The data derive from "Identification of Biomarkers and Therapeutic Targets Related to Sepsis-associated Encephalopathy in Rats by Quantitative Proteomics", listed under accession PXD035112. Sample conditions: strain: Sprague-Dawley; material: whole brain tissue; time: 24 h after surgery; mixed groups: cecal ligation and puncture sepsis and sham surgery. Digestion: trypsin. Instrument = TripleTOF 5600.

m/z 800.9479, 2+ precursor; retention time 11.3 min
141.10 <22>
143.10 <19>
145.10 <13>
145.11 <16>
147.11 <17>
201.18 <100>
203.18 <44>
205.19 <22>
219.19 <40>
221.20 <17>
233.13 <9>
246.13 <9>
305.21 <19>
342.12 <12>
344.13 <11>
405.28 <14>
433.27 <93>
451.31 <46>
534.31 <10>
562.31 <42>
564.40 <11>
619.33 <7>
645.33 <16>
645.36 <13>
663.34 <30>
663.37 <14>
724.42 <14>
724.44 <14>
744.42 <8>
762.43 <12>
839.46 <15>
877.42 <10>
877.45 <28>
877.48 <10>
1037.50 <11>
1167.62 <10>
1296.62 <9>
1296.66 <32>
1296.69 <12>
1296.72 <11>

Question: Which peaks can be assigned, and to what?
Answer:
a1: 405.28
b1: 433.27
y1: 451.31
a2: 534.31
b2: 562.31
y2: 564.40
b3-18: 645.36
b3: 663.37
y3: 724.44
b4-18: 744.42
b4: 762.43
y4: 839.46
b5: 877.45
b6: 1037.50

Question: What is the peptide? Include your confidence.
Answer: [iTRAQ8plex]-QETVDC[Carbamidomethyl]LK[iTRAQ8plex], 99%

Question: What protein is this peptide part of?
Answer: Calcium/calmodulin-dependent protein kinase type II subunit alpha (Camk2a, P11275), residues 284 to 291; the same sequence is also encoded elsewhere (other genes: 1).

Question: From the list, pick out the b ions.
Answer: b1, b2, b3, b4, b5 and b6.

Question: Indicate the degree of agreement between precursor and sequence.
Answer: The calculated value is m/z 800.9449, and the resulting error is +3.8 ppm.